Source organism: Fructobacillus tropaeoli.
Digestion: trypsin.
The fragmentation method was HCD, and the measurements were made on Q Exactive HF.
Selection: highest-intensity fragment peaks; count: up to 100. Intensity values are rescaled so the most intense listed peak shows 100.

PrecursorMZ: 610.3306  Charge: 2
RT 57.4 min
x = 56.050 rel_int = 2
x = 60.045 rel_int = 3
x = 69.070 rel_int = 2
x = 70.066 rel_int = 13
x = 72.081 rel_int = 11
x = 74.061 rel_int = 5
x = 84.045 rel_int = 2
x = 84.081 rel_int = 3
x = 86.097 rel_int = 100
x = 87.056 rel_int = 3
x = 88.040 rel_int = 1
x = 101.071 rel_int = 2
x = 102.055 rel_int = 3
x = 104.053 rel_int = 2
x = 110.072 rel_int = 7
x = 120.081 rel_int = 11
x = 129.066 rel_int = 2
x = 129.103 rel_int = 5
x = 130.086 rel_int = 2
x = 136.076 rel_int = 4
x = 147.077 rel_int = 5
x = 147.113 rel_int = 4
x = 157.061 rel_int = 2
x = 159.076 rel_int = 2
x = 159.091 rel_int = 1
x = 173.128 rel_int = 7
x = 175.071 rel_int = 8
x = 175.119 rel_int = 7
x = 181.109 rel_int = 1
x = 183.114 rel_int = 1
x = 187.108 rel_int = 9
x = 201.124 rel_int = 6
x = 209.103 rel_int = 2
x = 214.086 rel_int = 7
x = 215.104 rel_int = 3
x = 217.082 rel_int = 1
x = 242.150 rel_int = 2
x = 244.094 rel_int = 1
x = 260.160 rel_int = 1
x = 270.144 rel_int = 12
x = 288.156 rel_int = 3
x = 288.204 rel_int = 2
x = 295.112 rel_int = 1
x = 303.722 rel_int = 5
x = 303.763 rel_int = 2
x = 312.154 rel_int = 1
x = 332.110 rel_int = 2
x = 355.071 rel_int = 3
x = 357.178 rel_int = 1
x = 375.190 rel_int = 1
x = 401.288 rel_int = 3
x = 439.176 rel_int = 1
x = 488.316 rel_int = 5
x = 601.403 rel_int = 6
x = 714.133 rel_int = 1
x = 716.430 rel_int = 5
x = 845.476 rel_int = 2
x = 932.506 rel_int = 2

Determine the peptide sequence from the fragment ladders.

The precursor at m/z 610.3306 with charge 2+ has a neutral mass of 1218.647 Da.

The y series goes from the C-terminus, and its starting value is water plus a proton (19.018):
y1 175.119: +156.101 = R
y2 288.204: +113.085 = L/I
y3 401.288: +113.084 = L/I
y4 488.316: +87.028 = S
y5 601.403: +113.087 = L/I
y6 716.430: +115.027 = D
y7 845.476: +129.046 = E
y8 932.506: +87.030 = S
From the last y ion up to MH+: 287.15 = a gap that could be M + R

From a start of one proton (1.007), the b ions read from the N-terminal end:
b2 175.071: +174.064 = a gap that could be A + C, or S + S
b3 288.156: +113.085 = L/I
b4 375.190: +87.034 = S

Reading, N- to C-terminus: {174.064}LSEDLSLLR (unresolved stretches are given as masses). L stands for leucine or isoleucine, which have the same mass.

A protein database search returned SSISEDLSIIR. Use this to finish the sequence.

Gap 174.064 -> SS (174.064)
Calculated mass 1218.646 Da; observed 1218.647 Da.

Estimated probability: 99%
Matched peaks: 175.12 -> y1 +R | 288.20 -> y2 +I | 401.29 -> y3 +I | 488.32 -> y4 +S | 601.40 -> y5 +L | 716.43 -> y6 +D | 845.48 -> y7 +E | 932.51 -> y8 +S | 175.07 -> b2 +SS | 288.16 -> b3 +I | 375.19 -> b4 +S | 157.06 -> b2-H2O | 270.14 -> b3-H2O | 357.18 -> b4-H2O | 60.05 -> a1 | 147.08 -> a2 | 260.16 -> a3 | 173.13 -> SI-CO internal | 183.11 -> SI-H2O internal | 201.12 -> SI internal | 217.08 -> SE internal | 332.11 -> SED internal | 84.05 -> immonium E-H2O | 86.10 -> immonium L/I | 88.04 -> immonium D | 102.06 -> immonium E